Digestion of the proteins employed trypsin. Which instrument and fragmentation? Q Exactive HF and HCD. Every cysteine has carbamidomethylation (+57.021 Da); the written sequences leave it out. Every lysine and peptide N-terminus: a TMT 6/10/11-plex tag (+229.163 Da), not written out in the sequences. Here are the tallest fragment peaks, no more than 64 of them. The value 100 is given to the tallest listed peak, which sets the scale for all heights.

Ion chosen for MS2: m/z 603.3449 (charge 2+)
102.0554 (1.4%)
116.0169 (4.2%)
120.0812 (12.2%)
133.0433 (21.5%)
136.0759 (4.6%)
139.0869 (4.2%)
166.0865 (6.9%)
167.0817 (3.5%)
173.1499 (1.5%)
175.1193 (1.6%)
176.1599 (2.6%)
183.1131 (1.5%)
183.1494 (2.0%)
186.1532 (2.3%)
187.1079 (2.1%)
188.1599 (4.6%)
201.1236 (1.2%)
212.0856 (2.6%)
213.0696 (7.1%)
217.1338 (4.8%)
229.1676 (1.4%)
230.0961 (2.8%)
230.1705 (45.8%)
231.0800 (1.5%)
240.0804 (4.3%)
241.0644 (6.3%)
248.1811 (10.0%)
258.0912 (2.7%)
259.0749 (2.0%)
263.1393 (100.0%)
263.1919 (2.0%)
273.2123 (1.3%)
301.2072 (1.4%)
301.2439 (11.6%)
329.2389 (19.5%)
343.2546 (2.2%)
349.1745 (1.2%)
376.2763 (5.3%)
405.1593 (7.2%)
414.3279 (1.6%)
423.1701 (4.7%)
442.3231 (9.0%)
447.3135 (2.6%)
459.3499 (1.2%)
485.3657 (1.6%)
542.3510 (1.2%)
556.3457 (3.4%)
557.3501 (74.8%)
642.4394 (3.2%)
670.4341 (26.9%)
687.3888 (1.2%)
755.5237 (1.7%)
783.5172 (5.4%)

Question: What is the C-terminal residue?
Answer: F = phenylalanine.

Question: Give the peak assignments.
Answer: y1 (166.0865), y2 (263.1393), y3 (423.1701), b1 (329.2389), b2 (442.3231), b3 (557.3501), b4 (670.4341), b5 (783.5172), y3-18 (405.1593), a1 (301.2439), a2 (414.3279), a4 (642.4394), a5 (755.5237), int(CP-28) (230.0961), int(CP) (258.0912), F immonium (120.0812), C(cam) immonium (133.0433), cleaved tag (230.1705)

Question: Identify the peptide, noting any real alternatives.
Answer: VIDLICPF
Est. probability: 0.99

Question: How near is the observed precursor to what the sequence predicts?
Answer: Taking 603.3437 as the calculated m/z, the error equals +2.0 ppm.

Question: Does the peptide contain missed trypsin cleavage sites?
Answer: The peptide contains none.